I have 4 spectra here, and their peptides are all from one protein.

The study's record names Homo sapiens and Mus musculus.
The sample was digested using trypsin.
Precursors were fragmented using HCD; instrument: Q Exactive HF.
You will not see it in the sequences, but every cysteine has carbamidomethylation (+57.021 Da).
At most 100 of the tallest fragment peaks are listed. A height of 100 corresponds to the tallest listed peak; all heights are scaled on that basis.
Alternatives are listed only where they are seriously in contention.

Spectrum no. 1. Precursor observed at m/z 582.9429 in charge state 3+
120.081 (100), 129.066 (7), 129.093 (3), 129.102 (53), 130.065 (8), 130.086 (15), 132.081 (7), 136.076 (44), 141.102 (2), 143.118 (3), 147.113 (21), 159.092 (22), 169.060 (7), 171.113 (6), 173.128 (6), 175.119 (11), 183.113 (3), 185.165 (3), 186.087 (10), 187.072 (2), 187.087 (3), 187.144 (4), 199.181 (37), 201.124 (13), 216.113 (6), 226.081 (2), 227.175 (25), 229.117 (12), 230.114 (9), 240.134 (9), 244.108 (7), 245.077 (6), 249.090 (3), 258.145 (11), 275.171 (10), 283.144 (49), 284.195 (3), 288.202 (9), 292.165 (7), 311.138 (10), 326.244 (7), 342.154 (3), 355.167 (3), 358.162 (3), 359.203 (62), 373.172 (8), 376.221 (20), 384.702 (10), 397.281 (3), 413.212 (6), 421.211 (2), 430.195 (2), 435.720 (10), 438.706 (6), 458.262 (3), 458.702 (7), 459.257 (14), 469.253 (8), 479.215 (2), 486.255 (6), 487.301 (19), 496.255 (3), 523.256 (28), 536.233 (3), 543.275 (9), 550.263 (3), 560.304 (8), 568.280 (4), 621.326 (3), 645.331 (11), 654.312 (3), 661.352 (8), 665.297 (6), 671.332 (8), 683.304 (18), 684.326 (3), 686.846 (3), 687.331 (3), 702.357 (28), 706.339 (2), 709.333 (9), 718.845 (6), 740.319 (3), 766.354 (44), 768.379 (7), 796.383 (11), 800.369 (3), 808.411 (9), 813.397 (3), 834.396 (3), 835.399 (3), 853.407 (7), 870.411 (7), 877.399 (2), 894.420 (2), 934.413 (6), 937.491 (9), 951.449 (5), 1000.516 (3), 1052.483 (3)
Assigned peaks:
ion	m/z
y(1)	147.113
y(2)	275.171
y(3)	376.221
y(4)	523.256
y(5)	709.333
y(5) 2+	355.167
y(6)	766.354
y(7)	894.420
y(12) 2+	718.845
y(13) 2+	800.369
b(2)	311.138
b(4)	568.280
b(5)	683.304
b(5) 2+	342.154
b(6)	796.383
b(7)	853.407
y(1)-H2O	129.102
y(1)-NH3	130.086
y(2)-NH3	258.145
y(4)-CH4SO	459.257
y(5)-CH4SO	645.331
y(6)-CH4SO	702.357
y(7)-NH3	877.399
y(7)-H2O 2+	438.706
y(8)-NH3	934.413
y(9)-CH4SO	1000.516
y(12)-CH4SO 2+	686.846
y(13)-CH4SO 2+	768.379
b(4)-H2O	550.263
b(5)-H2O	665.297
b(7)-H2O	835.399
a(2)	283.144
internal-LG-CO	143.118
internal-LG	171.113
internal-GQ	186.087
internal-N[Deamidated]L-CO	201.124
internal-GW-CO	216.113
internal-N[Deamidated]L	229.117
internal-TQ	230.114
internal-GW	244.108
internal-EN[Deamidated]	245.077
internal-M[Oxidation]T	249.090
internal-YK	292.165
internal-EN[Deamidated]L	358.162
internal-KEN[Deamidated]	373.172
internal-KEN[Deamidated]L	486.255
internal-YKEN[Deamidated]	536.233
immonium F	120.081
immonium Y	136.076
immonium W	159.092
Suggested sequence: FYKEN[Deamidated]LGQGWM[Oxidation]TQK
Certainty: confident

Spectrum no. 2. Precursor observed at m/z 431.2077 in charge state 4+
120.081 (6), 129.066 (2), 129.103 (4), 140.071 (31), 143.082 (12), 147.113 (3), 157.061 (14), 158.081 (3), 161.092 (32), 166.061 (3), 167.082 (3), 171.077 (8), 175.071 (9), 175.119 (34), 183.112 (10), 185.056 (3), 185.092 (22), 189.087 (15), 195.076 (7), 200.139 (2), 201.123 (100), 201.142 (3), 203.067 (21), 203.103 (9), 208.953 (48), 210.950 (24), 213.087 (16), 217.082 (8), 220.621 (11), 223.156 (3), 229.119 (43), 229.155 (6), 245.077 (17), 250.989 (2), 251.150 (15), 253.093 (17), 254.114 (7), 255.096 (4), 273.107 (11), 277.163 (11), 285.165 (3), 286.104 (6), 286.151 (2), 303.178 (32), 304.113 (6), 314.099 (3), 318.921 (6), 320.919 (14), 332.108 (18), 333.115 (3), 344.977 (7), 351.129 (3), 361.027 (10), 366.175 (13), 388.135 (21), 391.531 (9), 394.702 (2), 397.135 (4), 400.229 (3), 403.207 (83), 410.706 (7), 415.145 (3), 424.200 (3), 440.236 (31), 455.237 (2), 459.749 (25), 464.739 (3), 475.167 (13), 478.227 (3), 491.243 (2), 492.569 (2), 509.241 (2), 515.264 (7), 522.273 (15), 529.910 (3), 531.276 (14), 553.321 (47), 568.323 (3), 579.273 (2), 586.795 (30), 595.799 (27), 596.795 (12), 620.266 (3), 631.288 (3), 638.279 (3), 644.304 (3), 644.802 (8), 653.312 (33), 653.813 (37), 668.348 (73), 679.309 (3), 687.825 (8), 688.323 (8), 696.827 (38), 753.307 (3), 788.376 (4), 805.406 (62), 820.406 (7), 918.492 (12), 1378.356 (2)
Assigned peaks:
ion	m/z
y(1)	175.119
y(2)	303.178
y(3)	440.236
y(3) 2+	220.621
y(4)	553.321
y(4) 2+	277.163
y(5)	668.348
y(6)	805.406
y(6) 2+	403.207
y(7)	918.492
y(7) 2+	459.749
y(8) 2+	531.276
y(9) 2+	595.799
y(10) 2+	653.312
y(11) 2+	696.827
b(2)	229.119
y(2)-H2O	285.165
y(2)-NH3	286.151
y(6)-NH3	788.376
y(8)-H2O 2+	522.273
y(9)-H2O 2+	586.795
y(10)-H2O 2+	644.304
y(10)-NH3 2+	644.802
y(11)-H2O 2+	687.825
a(2)	201.123
internal-TS-CO	161.092
internal-TS-H2O	171.077
internal-SD-CO	175.071
internal-SD-H2O	185.056
internal-TS	189.087
internal-SD	203.067
internal-DE-CO	217.082
internal-IH-CO	223.156
internal-DE	245.077
internal-IH	251.150
internal-HD	253.093
internal-EE[Methyl]-H2O	255.096
internal-EE[Methyl]	273.107
internal-TSD-H2O	286.104
internal-TSD	304.113
internal-SDE-H2O	314.099
internal-SDE	332.108
internal-IHD	366.175
internal-DEE[Methyl]	388.135
internal-SDEE[Methyl]	475.167
y(10) 2+ 13C	653.813
y(11)-H2O 2+ 13C	688.323
Suggested sequence: VETSDEE[Methyl]IHDLHQR
Certainty: fairly confident
Close rivals: VETSDE[Methyl]EIHDLHQR (doubtful)
Same sequence; the site is what is uncertain.

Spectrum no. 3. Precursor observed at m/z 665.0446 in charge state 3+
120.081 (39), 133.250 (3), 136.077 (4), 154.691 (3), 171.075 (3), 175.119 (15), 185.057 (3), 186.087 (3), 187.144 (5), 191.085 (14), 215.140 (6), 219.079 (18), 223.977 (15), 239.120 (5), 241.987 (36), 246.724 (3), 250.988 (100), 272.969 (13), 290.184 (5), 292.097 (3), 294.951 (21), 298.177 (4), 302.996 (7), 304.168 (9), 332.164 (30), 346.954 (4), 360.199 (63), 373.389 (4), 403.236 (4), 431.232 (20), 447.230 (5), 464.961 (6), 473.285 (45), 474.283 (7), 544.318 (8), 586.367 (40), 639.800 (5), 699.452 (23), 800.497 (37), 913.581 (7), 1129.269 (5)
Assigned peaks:
ion	m/z
y(1)	175.119
y(3)	360.199
y(4)	473.285
y(5)	586.367
y(6)	699.452
y(7)	800.497
y(8)	913.581
b(2)	219.079
b(3)	332.164
b(4)	431.232
b(5)	544.318
a(2)	191.085
a(3)	304.168
a(4)	403.236
internal-GQ	186.087
internal-TL-CO	187.144
internal-TL	215.140
immonium F	120.081
Suggested sequence: M[Oxidation]ALVLSNFSTLTLLLGQR
Certainty: confident

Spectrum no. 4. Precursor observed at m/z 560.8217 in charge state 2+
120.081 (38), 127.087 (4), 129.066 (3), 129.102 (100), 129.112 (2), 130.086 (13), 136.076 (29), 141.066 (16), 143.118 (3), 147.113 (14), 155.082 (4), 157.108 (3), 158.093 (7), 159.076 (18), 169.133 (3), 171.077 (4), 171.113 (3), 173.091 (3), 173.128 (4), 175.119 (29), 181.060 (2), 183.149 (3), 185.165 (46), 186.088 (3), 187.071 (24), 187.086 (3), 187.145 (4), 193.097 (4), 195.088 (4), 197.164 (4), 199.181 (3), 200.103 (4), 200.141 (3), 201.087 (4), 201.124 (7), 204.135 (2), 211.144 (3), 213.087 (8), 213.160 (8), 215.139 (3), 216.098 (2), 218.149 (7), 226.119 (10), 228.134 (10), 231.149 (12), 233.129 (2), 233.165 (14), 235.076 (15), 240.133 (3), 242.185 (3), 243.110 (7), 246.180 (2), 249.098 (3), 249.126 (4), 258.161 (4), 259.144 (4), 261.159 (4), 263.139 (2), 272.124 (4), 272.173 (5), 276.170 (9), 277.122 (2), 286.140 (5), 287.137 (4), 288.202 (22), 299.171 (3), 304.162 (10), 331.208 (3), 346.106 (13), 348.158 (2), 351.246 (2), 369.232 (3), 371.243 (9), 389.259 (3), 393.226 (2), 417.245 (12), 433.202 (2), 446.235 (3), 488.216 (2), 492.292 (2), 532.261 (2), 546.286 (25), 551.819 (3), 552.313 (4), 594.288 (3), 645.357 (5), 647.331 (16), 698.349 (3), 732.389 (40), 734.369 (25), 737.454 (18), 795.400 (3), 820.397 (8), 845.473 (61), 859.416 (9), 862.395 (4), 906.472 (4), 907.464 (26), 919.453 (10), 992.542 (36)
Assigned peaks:
ion	m/z
y(2)	304.162
y(3)	433.202
y(4)	546.286
y(5)	645.357
y(6)	732.389
y(7)	845.473
y(8)	992.542
b(2)	276.170
b(3)	389.259
y(2)-NH3	287.137
b(2)-H2O	258.161
b(2)-NH3	259.144
b(3)-H2O	371.243
parent-H2O 2+	551.819
parent-NH3 2+	552.313
immonium F	120.081
immonium R	129.112
Suggested sequence: KFLSVLERQ[Deamidated]
Certainty: confident

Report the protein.
Epoxide hydrolase 1 (EPHX1, P07099, Homo sapiens).

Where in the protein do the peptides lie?
VETSDEEIHDLHQR (53-66), MALVLSNFSTLTLLLGQR (250-267), FYKENLGQGWMTQK (373-386), KFLSVLERQ (447-455).

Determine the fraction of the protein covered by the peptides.
Coverage by residue: 55 of 455 (12%).